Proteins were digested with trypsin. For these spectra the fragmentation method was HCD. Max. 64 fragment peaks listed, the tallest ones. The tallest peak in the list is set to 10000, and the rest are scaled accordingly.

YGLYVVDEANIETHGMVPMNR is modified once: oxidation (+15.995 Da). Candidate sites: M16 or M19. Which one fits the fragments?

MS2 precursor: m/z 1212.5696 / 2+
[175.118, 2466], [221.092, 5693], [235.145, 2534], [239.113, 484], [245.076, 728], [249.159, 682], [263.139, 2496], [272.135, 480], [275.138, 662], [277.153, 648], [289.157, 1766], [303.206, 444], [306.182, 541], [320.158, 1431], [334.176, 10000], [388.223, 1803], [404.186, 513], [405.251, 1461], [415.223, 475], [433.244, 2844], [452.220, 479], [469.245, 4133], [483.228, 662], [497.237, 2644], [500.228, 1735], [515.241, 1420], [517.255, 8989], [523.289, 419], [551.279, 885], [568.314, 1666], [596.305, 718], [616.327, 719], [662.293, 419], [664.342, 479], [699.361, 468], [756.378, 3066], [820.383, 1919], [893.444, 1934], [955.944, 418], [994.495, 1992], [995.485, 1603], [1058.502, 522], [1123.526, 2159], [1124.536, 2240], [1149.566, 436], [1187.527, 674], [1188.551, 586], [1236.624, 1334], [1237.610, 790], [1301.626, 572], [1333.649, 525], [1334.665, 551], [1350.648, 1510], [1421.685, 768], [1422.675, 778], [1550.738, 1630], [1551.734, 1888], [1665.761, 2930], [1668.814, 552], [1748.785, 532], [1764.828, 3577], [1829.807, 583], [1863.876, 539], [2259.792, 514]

The evidence from y4 at 517.255 and y5 at 616.327 fits M16 and not M19. YGLYVVDEANIETHGM[Oxidation]VPMNR, with M16 as the site.

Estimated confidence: confident
Annotated peaks:
- 175.118: y1
- 221.092: b2
- 235.145: int(YV-28)
- 239.113: int(TH)
- 245.076: int(DE)
- 249.159: int(LY-28)
- 263.139: int(YV)
- 272.135: y2-17
- 277.153: int(LY)
- 289.157: y2
- 306.182: a3
- 334.176: b3
- 433.244: int(GLYV)
- 469.245: a4
- 497.237: b4
- 500.228: y4-17
- 517.255: y4
- 568.314: a5
- 596.305: b5
- 616.327: y5
- 699.361: y6-64
- 756.378: y7-64
- 820.383: y7
- 893.444: y8-64
- 955.944: y17-17^2
- 994.495: y9-64
- 1058.502: y9
- 1123.526: y10-64
- 1124.536: b10
- 1187.527: y10
- 1237.610: b11
- 1350.648: y12-64
- 1421.685: y13-64
- 1550.738: y14-64
- 1551.734: y14-64 13C
- 1665.761: y15-64
- 1764.828: y16-64